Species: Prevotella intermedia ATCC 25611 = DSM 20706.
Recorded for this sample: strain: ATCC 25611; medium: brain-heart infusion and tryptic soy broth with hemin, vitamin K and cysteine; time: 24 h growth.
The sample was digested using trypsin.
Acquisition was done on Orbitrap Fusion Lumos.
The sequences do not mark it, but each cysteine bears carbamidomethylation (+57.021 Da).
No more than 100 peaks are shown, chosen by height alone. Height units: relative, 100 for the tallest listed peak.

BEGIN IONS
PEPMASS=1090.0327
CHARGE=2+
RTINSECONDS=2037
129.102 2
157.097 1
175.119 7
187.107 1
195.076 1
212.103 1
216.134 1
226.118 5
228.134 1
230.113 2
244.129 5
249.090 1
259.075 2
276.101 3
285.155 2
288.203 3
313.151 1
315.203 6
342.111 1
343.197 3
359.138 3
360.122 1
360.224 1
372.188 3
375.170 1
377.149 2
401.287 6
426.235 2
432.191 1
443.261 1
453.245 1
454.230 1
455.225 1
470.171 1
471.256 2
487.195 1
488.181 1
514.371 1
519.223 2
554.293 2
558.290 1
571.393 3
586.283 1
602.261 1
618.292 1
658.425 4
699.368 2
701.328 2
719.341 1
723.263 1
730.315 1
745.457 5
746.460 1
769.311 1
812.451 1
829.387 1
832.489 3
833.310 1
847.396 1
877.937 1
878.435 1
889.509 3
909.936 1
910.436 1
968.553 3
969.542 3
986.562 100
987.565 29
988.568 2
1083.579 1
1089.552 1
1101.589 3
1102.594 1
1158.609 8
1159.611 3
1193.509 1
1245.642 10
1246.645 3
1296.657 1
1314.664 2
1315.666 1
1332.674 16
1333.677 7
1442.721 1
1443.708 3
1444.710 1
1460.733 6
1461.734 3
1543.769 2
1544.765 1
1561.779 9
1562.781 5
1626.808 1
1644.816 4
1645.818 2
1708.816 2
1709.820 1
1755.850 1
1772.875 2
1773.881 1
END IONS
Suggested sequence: VSGVQM[+15.9949]TQSSGDPGSSSGILIR [99%]
Modified residues: oxidation on M6
Precursor error: -3.6 ppm
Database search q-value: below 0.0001
Residues the ladder does not order: V1-S2
Annotated peaks: y1 at 175.12, y2 at 288.20, y3 at 401.29, y4 at 514.37, y5 at 571.39, y6 at 658.43, y7 at 745.46, y8 at 832.49, y9 at 889.51, y10 at 986.56, y11 at 1101.59, y12 at 1158.61, y13 at 1245.64, y14 at 1332.67, y15 at 1460.73, y16 at 1561.78, y17 at 1708.82, b2 at 187.11, b3 at 244.13, b4 at 343.20, b5 at 471.26, b6 at 618.29, b7 at 719.34, b8 at 847.40, b12 at 1193.51, y10-18 at 968.55, y10-17 at 969.54, y11-18 at 1083.58, y14-18 at 1314.66, y15-18 at 1442.72, y15-17 at 1443.71, y16-18 at 1543.77, y17-64 at 1644.82, y18-64 at 1772.88, y18-18^2+ at 909.94, b3-18 at 226.12, b5-18 at 453.25, b5-17 at 454.23, b6-64 at 554.29, b7-18 at 701.33, b8-18 at 829.39, a3 at 216.13, a4 at 315.20, a5 at 443.26, internal GV-28 at 129.10, internal GV at 157.10, internal TQ-18 at 212.10, internal VQ at 228.13, internal TQ at 230.11, internal M[+15.9949]T at 249.09, internal QM[+15.9949] at 276.10, internal GVQ at 285.16, internal QM[+15.9949]T-18 at 359.14, internal SGVQ at 372.19, internal VQM[+15.9949] at 375.17, internal QM[+15.9949]T at 377.15, internal GVQM[+15.9949] at 432.19, y7 isotope at 746.46, y18-18^2+ isotope at 910.44, y10 isotope at 987.57, y10 2nd isotope at 988.57, y11 isotope at 1102.59, y12 isotope at 1159.61, y13 isotope at 1246.65, y14-18 isotope at 1315.67, y14 isotope at 1333.68, y15-17 isotope at 1444.71, y15 isotope at 1461.73, y16-18 isotope at 1544.77, y16 isotope at 1562.78, y17-64 isotope at 1645.82, y17 isotope at 1709.82, y18-64 isotope at 1773.88